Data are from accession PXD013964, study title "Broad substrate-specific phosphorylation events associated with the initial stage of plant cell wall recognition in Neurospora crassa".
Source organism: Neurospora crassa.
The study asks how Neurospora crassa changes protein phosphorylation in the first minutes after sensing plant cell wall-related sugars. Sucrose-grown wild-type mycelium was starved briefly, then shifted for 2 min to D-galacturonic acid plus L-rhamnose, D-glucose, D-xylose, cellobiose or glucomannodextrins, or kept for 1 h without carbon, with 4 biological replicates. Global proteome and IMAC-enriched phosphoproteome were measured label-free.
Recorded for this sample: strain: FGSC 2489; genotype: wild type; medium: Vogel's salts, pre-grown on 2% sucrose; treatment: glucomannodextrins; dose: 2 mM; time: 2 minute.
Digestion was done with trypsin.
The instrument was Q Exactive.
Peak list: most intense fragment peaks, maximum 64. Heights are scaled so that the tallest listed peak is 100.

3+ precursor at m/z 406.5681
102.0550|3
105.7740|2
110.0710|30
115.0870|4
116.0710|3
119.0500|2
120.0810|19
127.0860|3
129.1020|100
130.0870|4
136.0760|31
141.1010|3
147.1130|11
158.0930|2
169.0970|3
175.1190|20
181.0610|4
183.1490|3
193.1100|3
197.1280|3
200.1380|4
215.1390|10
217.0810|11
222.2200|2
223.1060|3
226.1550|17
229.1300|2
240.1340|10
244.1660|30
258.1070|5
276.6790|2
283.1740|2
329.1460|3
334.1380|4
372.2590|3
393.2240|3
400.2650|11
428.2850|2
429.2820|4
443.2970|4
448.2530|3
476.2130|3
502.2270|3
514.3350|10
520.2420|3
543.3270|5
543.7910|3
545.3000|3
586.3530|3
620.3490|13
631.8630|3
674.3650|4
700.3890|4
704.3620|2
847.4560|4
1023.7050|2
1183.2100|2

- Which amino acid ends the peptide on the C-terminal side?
  It is lysine (K).

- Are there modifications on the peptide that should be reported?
  The answer is no.

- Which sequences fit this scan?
  #1 LEKFDAAAKPK: 99%

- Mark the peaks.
  102.0550 [imm(E)], 120.0810 [imm(F)], 129.1020 [y(1)-H2O], 130.0870 [y(1)-NH3], 147.1130 [y(1)], 215.1390 [a(2)], 226.1550 [y(2)-H2O], 244.1660 [y(2)], 258.1070 [int(DAA)], 329.1460 [int(DAAA)], 334.1380 [int(FDA)], 372.2590 [y(3)], 443.2970 [y(4)], 514.3350 [y(5)], 520.2420 [int(EKFD)], 700.3890 [y(7)], 704.3620 [b(6)], 847.4560 [y(8)]

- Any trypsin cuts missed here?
  The number of missed sites is 1: after K3.